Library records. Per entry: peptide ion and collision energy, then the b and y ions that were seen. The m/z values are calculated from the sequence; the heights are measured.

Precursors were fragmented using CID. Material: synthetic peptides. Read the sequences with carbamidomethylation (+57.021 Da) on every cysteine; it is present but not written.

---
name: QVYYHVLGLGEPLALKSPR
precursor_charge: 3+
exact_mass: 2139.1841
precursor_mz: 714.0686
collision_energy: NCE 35
ions:
- {x: 228.134, intensity: 262, ann: "b2"}
- {x: 244.153, intensity: 101, ann: "y4 2+"}
- {x: 272.172, intensity: 501, ann: "y2"}
- {x: 300.695, intensity: 251, ann: "y5 2+"}
- {x: 336.214, intensity: 439, ann: "y6 2+"}
- {x: 346.164, intensity: 51, ann: "b5 2+"}
- {x: 359.204, intensity: 3100, ann: "y3"}
- {x: 391.198, intensity: 254, ann: "b3"}
- {x: 392.756, intensity: 164, ann: "y7 2+"}
- {x: 441.282, intensity: 9999, ann: "y8 2+"}
- {x: 452.240, intensity: 114, ann: "b7 2+"}
- {x: 487.299, intensity: 2052, ann: "y4"}
- {x: 505.803, intensity: 521, ann: "y9 2+"}
- {x: 534.314, intensity: 2096, ann: "y10 2+"}
- {x: 537.293, intensity: 595, ann: "b9 2+"}
- {x: 554.261, intensity: 472, ann: "b4"}
- {x: 590.856, intensity: 904, ann: "y11 2+"}
- {x: 600.383, intensity: 1992, ann: "y5"}
- {x: 619.367, intensity: 4870, ann: "y12 2+"}
- {x: 630.325, intensity: 260, ann: "b11 2+"}
- {x: 671.420, intensity: 2350, ann: "y6"}
- {x: 675.909, intensity: 3579, ann: "y13 2+"}
- {x: 691.320, intensity: 467, ann: "b5"}
- {x: 725.443, intensity: 3486, ann: "y14 2+"}
- {x: 735.393, intensity: 304, ann: "b13 2+"}
- {x: 770.912, intensity: 188, ann: "b14 2+"}
- {x: 784.504, intensity: 581, ann: "y7"}
- {x: 790.388, intensity: 550, ann: "b6"}
- {x: 793.972, intensity: 4748, ann: "y15 2+"}
- {x: 827.454, intensity: 225, ann: "b15 2+"}
- {x: 881.557, intensity: 4934, ann: "y8"}
- {x: 891.501, intensity: 258, ann: "b16 2+"}
- {x: 903.472, intensity: 501, ann: "b7"}
- {x: 935.017, intensity: 175, ann: "b17 2+"}
- {x: 957.036, intensity: 9970, ann: "y17 2+"}
- {x: 960.494, intensity: 348, ann: "b8"}
- {x: 1006.570, intensity: 227, ann: "y18 2+"}
- {x: 1010.599, intensity: 228, ann: "y9"}
- {x: 1067.621, intensity: 759, ann: "y10"}
- {x: 1073.578, intensity: 156, ann: "b9"}
- {x: 1130.599, intensity: 107, ann: "b10"}
- {x: 1180.705, intensity: 92, ann: "y11"}
- {x: 1237.726, intensity: 204, ann: "y12"}
- {x: 1259.642, intensity: 618, ann: "b11"}
- {x: 1350.810, intensity: 32, ann: "y13"}
- {x: 1469.779, intensity: 17, ann: "b13"}
- {x: 1540.816, intensity: 34, ann: "b14"}

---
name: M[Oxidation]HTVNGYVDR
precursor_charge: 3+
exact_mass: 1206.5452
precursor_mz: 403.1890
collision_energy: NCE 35
ions:
- {x: 143.054, intensity: 7, ann: "b2 2+"}
- {x: 175.119, intensity: 556, ann: "y1"}
- {x: 195.111, intensity: 1096, ann: "y3 2+"}
- {x: 243.112, intensity: 153, ann: "b4 2+"}
- {x: 276.642, intensity: 4008, ann: "y4 2+"}
- {x: 285.102, intensity: 525, ann: "b2"}
- {x: 290.146, intensity: 3144, ann: "y2"}
- {x: 300.134, intensity: 1388, ann: "b5 2+"}
- {x: 305.153, intensity: 447, ann: "y5 2+"}
- {x: 328.645, intensity: 521, ann: "b6 2+"}
- {x: 362.175, intensity: 852, ann: "y6 2+"}
- {x: 386.149, intensity: 1456, ann: "b3"}
- {x: 389.214, intensity: 9999, ann: "y3"}
- {x: 410.176, intensity: 999, ann: "b7 2+"}
- {x: 459.711, intensity: 674, ann: "b8 2+"}
- {x: 462.233, intensity: 45, ann: "y8 2+"}
- {x: 485.218, intensity: 1046, ann: "b4"}
- {x: 517.224, intensity: 76, ann: "b9 2+"}
- {x: 552.278, intensity: 1682, ann: "y4"}
- {x: 599.261, intensity: 445, ann: "b5"}
- {x: 609.299, intensity: 788, ann: "y5"}
- {x: 656.282, intensity: 590, ann: "b6"}
- {x: 723.342, intensity: 48, ann: "y6"}
- {x: 819.345, intensity: 221, ann: "b7"}

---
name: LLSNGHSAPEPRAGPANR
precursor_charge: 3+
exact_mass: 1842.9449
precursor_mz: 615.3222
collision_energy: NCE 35
ions:
- {x: 175.119, intensity: 34, ann: "y1"}
- {x: 227.175, intensity: 249, ann: "b2"}
- {x: 229.130, intensity: 32, ann: "y4 2+"}
- {x: 289.162, intensity: 20, ann: "y2"}
- {x: 293.159, intensity: 13, ann: "y6 2+"}
- {x: 314.207, intensity: 55, ann: "b3"}
- {x: 355.185, intensity: 60, ann: "b7 2+"}
- {x: 360.199, intensity: 18, ann: "y3"}
- {x: 371.209, intensity: 67, ann: "y7 2+"}
- {x: 419.736, intensity: 9999, ann: "y8 2+"}
- {x: 428.250, intensity: 85, ann: "b4"}
- {x: 439.230, intensity: 24, ann: "b9 2+"}
- {x: 457.252, intensity: 123, ann: "y4"}
- {x: 484.257, intensity: 127, ann: "y9 2+"}
- {x: 485.272, intensity: 87, ann: "b5"}
- {x: 514.273, intensity: 183, ann: "y5"}
- {x: 532.783, intensity: 1462, ann: "y10 2+"}
- {x: 552.278, intensity: 91, ann: "b11 2+"}
- {x: 585.310, intensity: 454, ann: "y6"}
- {x: 611.818, intensity: 15, ann: "y12 2+"}
- {x: 622.331, intensity: 202, ann: "b6"}
- {x: 630.328, intensity: 77, ann: "b12 2+"}
- {x: 680.347, intensity: 1285, ann: "y13 2+"}
- {x: 694.357, intensity: 43, ann: "b14 2+"}
- {x: 708.858, intensity: 1507, ann: "y14 2+"}
- {x: 709.363, intensity: 1507, ann: "b7"}
- {x: 741.411, intensity: 41, ann: "y7"}
- {x: 765.880, intensity: 874, ann: "y15 2+"}
- {x: 778.402, intensity: 60, ann: "b16 2+"}
- {x: 780.400, intensity: 720, ann: "b8"}
- {x: 809.396, intensity: 4470, ann: "y16 2+"}
- {x: 835.424, intensity: 219, ann: "b17 2+"}
- {x: 838.464, intensity: 144, ann: "y8"}
- {x: 865.938, intensity: 102, ann: "y17 2+"}
- {x: 877.453, intensity: 39, ann: "b9"}
- {x: 967.507, intensity: 18, ann: "y9"}
- {x: 1006.495, intensity: 2038, ann: "b10"}
- {x: 1064.560, intensity: 9, ann: "y10"}
- {x: 1103.548, intensity: 16, ann: "b11"}
- {x: 1135.597, intensity: 2, ann: "y11"}
- {x: 1330.686, intensity: 1, ann: "b13"}
- {x: 1387.708, intensity: 3, ann: "b14"}

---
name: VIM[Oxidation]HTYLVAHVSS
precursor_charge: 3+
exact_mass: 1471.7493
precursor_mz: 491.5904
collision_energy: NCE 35
ions:
- {x: 193.082, intensity: 1262, ann: "y2"}
- {x: 213.160, intensity: 896, ann: "b2"}
- {x: 215.108, intensity: 57, ann: "y4 2+"}
- {x: 249.131, intensity: 268, ann: "b4 2+"}
- {x: 292.150, intensity: 159, ann: "y3"}
- {x: 299.655, intensity: 220, ann: "b5 2+"}
- {x: 300.161, intensity: 878, ann: "y6 2+"}
- {x: 356.703, intensity: 1115, ann: "y7 2+"}
- {x: 360.195, intensity: 304, ann: "b3"}
- {x: 381.186, intensity: 985, ann: "b6 2+"}
- {x: 429.209, intensity: 691, ann: "y4"}
- {x: 437.728, intensity: 2514, ann: "b7 2+"}
- {x: 438.235, intensity: 2514, ann: "y8 2+"}
- {x: 497.254, intensity: 124, ann: "b4"}
- {x: 500.246, intensity: 1880, ann: "y5"}
- {x: 522.781, intensity: 143, ann: "b9 2+"}
- {x: 557.288, intensity: 343, ann: "y10 2+"}
- {x: 591.310, intensity: 2302, ann: "b10 2+"}
- {x: 598.302, intensity: 529, ann: "b5"}
- {x: 599.315, intensity: 4182, ann: "y6"}
- {x: 630.806, intensity: 9999, ann: "y11 2+"}
- {x: 640.845, intensity: 7182, ann: "b11 2+"}
- {x: 684.361, intensity: 5468, ann: "b12 2+"}
- {x: 687.348, intensity: 2431, ann: "y12 2+"}
- {x: 712.399, intensity: 2257, ann: "y7"}
- {x: 761.365, intensity: 1993, ann: "b6"}
- {x: 874.449, intensity: 1133, ann: "b7"}
- {x: 875.462, intensity: 710, ann: "y8"}
- {x: 973.518, intensity: 41, ann: "b8"}
- {x: 976.510, intensity: 68, ann: "y9"}
- {x: 1044.555, intensity: 138, ann: "b9"}
- {x: 1113.569, intensity: 5, ann: "y10"}
- {x: 1181.614, intensity: 5, ann: "b10"}

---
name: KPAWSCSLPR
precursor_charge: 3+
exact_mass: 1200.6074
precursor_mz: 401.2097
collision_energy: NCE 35
ions:
- {x: 136.589, intensity: 212, ann: "y2 2+"}
- {x: 175.119, intensity: 511, ann: "y1"}
- {x: 193.132, intensity: 240, ann: "y3 2+"}
- {x: 226.155, intensity: 465, ann: "b2"}
- {x: 236.648, intensity: 564, ann: "y4 2+"}
- {x: 242.139, intensity: 299, ann: "b4 2+"}
- {x: 272.172, intensity: 7885, ann: "y2"}
- {x: 285.655, intensity: 848, ann: "b5 2+"}
- {x: 297.192, intensity: 287, ann: "b3"}
- {x: 316.663, intensity: 2213, ann: "y5 2+"}
- {x: 360.179, intensity: 1944, ann: "y6 2+"}
- {x: 385.256, intensity: 3203, ann: "y3"}
- {x: 409.187, intensity: 455, ann: "b7 2+"}
- {x: 453.219, intensity: 933, ann: "y7 2+"}
- {x: 465.729, intensity: 3696, ann: "b8 2+"}
- {x: 472.288, intensity: 9999, ann: "y4"}
- {x: 483.271, intensity: 1256, ann: "b4"}
- {x: 488.737, intensity: 695, ann: "y8 2+"}
- {x: 514.255, intensity: 151, ann: "b9 2+"}
- {x: 537.263, intensity: 456, ann: "y9 2+"}
- {x: 570.303, intensity: 1323, ann: "b5"}
- {x: 632.318, intensity: 462, ann: "y5"}
- {x: 719.350, intensity: 51, ann: "y6"}
- {x: 730.334, intensity: 518, ann: "b6"}
- {x: 817.366, intensity: 297, ann: "b7"}
- {x: 930.450, intensity: 101, ann: "b8"}

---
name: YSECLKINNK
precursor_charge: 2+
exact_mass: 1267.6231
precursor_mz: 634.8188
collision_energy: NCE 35
ions:
- {x: 251.103, intensity: 1269, ann: "b2"}
- {x: 261.156, intensity: 1301, ann: "y2"}
- {x: 365.235, intensity: 164, ann: "y6 2+"}
- {x: 375.199, intensity: 4096, ann: "y3"}
- {x: 380.145, intensity: 488, ann: "b3"}
- {x: 391.181, intensity: 204, ann: "b6 2+"}
- {x: 445.250, intensity: 2634, ann: "y7 2+"}
- {x: 447.723, intensity: 130, ann: "b7 2+"}
- {x: 488.283, intensity: 6982, ann: "y4"}
- {x: 509.771, intensity: 6474, ann: "y8 2+"}
- {x: 540.176, intensity: 1368, ann: "b4"}
- {x: 553.287, intensity: 6435, ann: "y9 2+"}
- {x: 561.766, intensity: 848, ann: "b9 2+"}
- {x: 616.378, intensity: 9999, ann: "y5"}
- {x: 653.260, intensity: 1400, ann: "b5"}
- {x: 729.462, intensity: 3449, ann: "y6"}
- {x: 781.355, intensity: 1240, ann: "b6"}
- {x: 889.492, intensity: 4973, ann: "y7"}
- {x: 894.439, intensity: 4394, ann: "b7"}
- {x: 1008.482, intensity: 2607, ann: "b8"}
- {x: 1018.535, intensity: 2878, ann: "y8"}
- {x: 1105.567, intensity: 883, ann: "y9"}
- {x: 1122.525, intensity: 2097, ann: "b9"}

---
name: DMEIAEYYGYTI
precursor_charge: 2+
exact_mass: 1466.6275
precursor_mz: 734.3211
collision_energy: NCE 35
ions:
- {x: 233.150, intensity: 301, ann: "y2"}
- {x: 247.075, intensity: 280, ann: "b2"}
- {x: 376.117, intensity: 721, ann: "b3"}
- {x: 396.213, intensity: 117, ann: "y3"}
- {x: 453.234, intensity: 377, ann: "y4"}
- {x: 489.201, intensity: 1583, ann: "b4"}
- {x: 560.238, intensity: 1859, ann: "b5"}
- {x: 616.298, intensity: 2829, ann: "y5"}
- {x: 689.281, intensity: 9350, ann: "b6"}
- {x: 779.361, intensity: 9999, ann: "y6"}
- {x: 852.344, intensity: 2939, ann: "b7"}
- {x: 908.404, intensity: 2141, ann: "y7"}
- {x: 979.441, intensity: 1849, ann: "y8"}
- {x: 1015.408, intensity: 1764, ann: "b8"}
- {x: 1072.429, intensity: 292, ann: "b9"}
- {x: 1092.525, intensity: 363, ann: "y9"}
- {x: 1221.567, intensity: 173, ann: "y10"}
- {x: 1235.493, intensity: 1606, ann: "b10"}
- {x: 1336.540, intensity: 821, ann: "b11"}
- {x: 1352.608, intensity: 75, ann: "y11"}

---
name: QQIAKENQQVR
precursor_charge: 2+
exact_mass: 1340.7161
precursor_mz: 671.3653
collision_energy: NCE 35
ions:
- {x: 257.124, intensity: 1133, ann: "b2"}
- {x: 274.187, intensity: 511, ann: "y2"}
- {x: 370.208, intensity: 1001, ann: "b3"}
- {x: 402.246, intensity: 914, ann: "y3"}
- {x: 441.246, intensity: 496, ann: "b4"}
- {x: 451.246, intensity: 2132, ann: "y7 2+"}
- {x: 470.746, intensity: 82, ann: "b8 2+"}
- {x: 486.765, intensity: 2295, ann: "y8 2+"}
- {x: 530.305, intensity: 973, ann: "y4"}
- {x: 534.775, intensity: 255, ann: "b9 2+"}
- {x: 543.307, intensity: 1850, ann: "y9 2+"}
- {x: 569.341, intensity: 285, ann: "b5"}
- {x: 584.309, intensity: 17, ann: "b10 2+"}
- {x: 607.336, intensity: 1280, ann: "y10 2+"}
- {x: 644.347, intensity: 4260, ann: "y5"}
- {x: 698.383, intensity: 315, ann: "b6"}
- {x: 773.390, intensity: 9999, ann: "y6"}
- {x: 812.426, intensity: 175, ann: "b7"}
- {x: 901.485, intensity: 5117, ann: "y7"}
- {x: 940.485, intensity: 190, ann: "b8"}
- {x: 972.522, intensity: 7333, ann: "y8"}
- {x: 1068.543, intensity: 233, ann: "b9"}
- {x: 1085.606, intensity: 4209, ann: "y9"}
- {x: 1167.612, intensity: 682, ann: "b10"}
- {x: 1213.665, intensity: 16, ann: "y10"}

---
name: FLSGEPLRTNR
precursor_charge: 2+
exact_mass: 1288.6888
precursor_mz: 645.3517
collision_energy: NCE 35
ions:
- {x: 261.160, intensity: 1085, ann: "b2"}
- {x: 289.162, intensity: 572, ann: "y2"}
- {x: 330.201, intensity: 160, ann: "y5 2+"}
- {x: 348.192, intensity: 706, ann: "b3"}
- {x: 378.727, intensity: 9999, ann: "y6 2+"}
- {x: 390.210, intensity: 2507, ann: "y3"}
- {x: 405.213, intensity: 357, ann: "b4"}
- {x: 443.249, intensity: 513, ann: "y7 2+"}
- {x: 501.274, intensity: 292, ann: "b9 2+"}
- {x: 515.275, intensity: 2654, ann: "y9 2+"}
- {x: 534.256, intensity: 1374, ann: "b5"}
- {x: 546.311, intensity: 538, ann: "y4"}
- {x: 558.296, intensity: 432, ann: "b10 2+"}
- {x: 571.817, intensity: 2213, ann: "y10 2+"}
- {x: 659.395, intensity: 230, ann: "y5"}
- {x: 744.393, intensity: 520, ann: "b7"}
- {x: 756.448, intensity: 3200, ann: "y6"}
- {x: 900.494, intensity: 2018, ann: "b8"}
- {x: 942.512, intensity: 359, ann: "y8"}
- {x: 1001.541, intensity: 798, ann: "b9"}
- {x: 1029.544, intensity: 866, ann: "y9"}
- {x: 1115.584, intensity: 6894, ann: "b10"}
- {x: 1142.628, intensity: 392, ann: "y10"}

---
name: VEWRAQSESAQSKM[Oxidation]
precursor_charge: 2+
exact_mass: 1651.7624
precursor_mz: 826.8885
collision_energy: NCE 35
ions:
- {x: 294.148, intensity: 353, ann: "y2"}
- {x: 381.180, intensity: 838, ann: "y3"}
- {x: 398.679, intensity: 21, ann: "y7 2+"}
- {x: 415.198, intensity: 159, ann: "b3"}
- {x: 429.217, intensity: 23, ann: "b7 2+"}
- {x: 506.224, intensity: 64, ann: "y9 2+"}
- {x: 509.239, intensity: 351, ann: "y4"}
- {x: 537.254, intensity: 268, ann: "b9 2+"}
- {x: 571.299, intensity: 767, ann: "b4"}
- {x: 572.773, intensity: 710, ann: "b10 2+"}
- {x: 580.276, intensity: 510, ann: "y5"}
- {x: 619.793, intensity: 266, ann: "y11 2+"}
- {x: 636.802, intensity: 658, ann: "b11 2+"}
- {x: 642.336, intensity: 1027, ann: "b5"}
- {x: 667.308, intensity: 1741, ann: "y6"}
- {x: 712.833, intensity: 9999, ann: "y12 2+"}
- {x: 744.365, intensity: 1326, ann: "b13 2+"}
- {x: 770.394, intensity: 2499, ann: "b6"}
- {x: 777.354, intensity: 499, ann: "y13 2+"}
- {x: 796.351, intensity: 933, ann: "y7"}
- {x: 857.426, intensity: 693, ann: "b7"}
- {x: 883.383, intensity: 1093, ann: "y8"}
- {x: 986.469, intensity: 3466, ann: "b8"}
- {x: 1011.441, intensity: 203, ann: "y9"}
- {x: 1073.501, intensity: 1229, ann: "b9"}
- {x: 1082.478, intensity: 564, ann: "y10"}
- {x: 1144.538, intensity: 3134, ann: "b10"}
- {x: 1238.579, intensity: 159, ann: "y11"}
- {x: 1272.597, intensity: 5322, ann: "b11"}
- {x: 1359.629, intensity: 3078, ann: "b12"}
- {x: 1424.659, intensity: 111, ann: "y12"}
- {x: 1487.724, intensity: 493, ann: "b13"}